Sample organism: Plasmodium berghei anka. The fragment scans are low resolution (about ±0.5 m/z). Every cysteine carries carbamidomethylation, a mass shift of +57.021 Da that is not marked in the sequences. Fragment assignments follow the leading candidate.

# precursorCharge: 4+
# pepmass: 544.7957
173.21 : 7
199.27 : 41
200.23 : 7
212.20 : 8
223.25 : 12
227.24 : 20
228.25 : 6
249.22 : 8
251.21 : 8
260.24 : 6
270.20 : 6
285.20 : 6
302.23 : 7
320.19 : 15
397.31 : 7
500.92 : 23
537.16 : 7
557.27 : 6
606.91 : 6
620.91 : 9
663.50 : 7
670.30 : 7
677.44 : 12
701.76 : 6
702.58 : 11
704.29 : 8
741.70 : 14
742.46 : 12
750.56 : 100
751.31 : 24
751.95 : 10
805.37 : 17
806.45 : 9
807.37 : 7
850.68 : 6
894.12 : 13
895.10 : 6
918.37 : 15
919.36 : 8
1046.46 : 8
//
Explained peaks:
  260.24 y2
  397.31 y3
  557.27 y4
  704.29 y5
  805.37 y6
  918.37 y7
  1046.46 y8
  701.76 y11++
  750.56 y12++
  500.92 y12+++
  850.68 y14++
  894.12 y15++
  227.24 b2
  620.91 b11-H2O++
  199.27 a2 or y3++
  677.44 b6 or b12-H2O++
  806.45 y6 isotope
  919.36 y7 isotope
Sequences that fit:
1. ILYSSIPNNQKLTFCHLK: 0.99
Modifications: only the fixed ones
Precursor error: +1.2 ppm
Bond coverage: 12 of 17